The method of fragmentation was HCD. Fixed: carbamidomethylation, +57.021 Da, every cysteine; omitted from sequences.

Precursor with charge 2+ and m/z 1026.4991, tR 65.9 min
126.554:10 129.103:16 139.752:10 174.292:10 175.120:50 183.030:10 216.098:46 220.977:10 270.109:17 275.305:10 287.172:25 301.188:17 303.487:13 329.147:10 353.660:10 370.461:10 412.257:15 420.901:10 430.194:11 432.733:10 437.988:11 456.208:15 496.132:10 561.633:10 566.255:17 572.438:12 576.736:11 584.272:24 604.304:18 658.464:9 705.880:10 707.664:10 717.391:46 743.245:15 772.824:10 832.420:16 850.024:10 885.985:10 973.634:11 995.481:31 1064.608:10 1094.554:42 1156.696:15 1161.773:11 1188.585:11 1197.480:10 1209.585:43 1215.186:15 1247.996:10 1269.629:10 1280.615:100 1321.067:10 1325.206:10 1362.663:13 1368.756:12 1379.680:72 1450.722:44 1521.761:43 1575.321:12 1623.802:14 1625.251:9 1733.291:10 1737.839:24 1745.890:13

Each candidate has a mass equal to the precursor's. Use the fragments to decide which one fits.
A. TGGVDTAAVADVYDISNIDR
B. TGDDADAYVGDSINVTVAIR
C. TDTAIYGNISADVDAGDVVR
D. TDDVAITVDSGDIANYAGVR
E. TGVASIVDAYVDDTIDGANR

TGGVDTAAVADVYDISNIDR, listed as A. How many b and y ions match? 14 for A, 2 for B, 2 for C, 1 for D and 1 for E.

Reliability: very strong
Matched peaks: y1 175.12 | b3 216.10 | int GGVD 329.15 | b5 430.19 | b7-H2O 584.27 | y5 604.30 | y6 717.39 | y7 832.42 | y8 995.48 | y9 1094.55 | y10 1209.59 | y11 1280.62 | y12-NH3 1362.66 | y12 1379.68 | y13 1450.72 | y14 1521.76 | y16 1737.84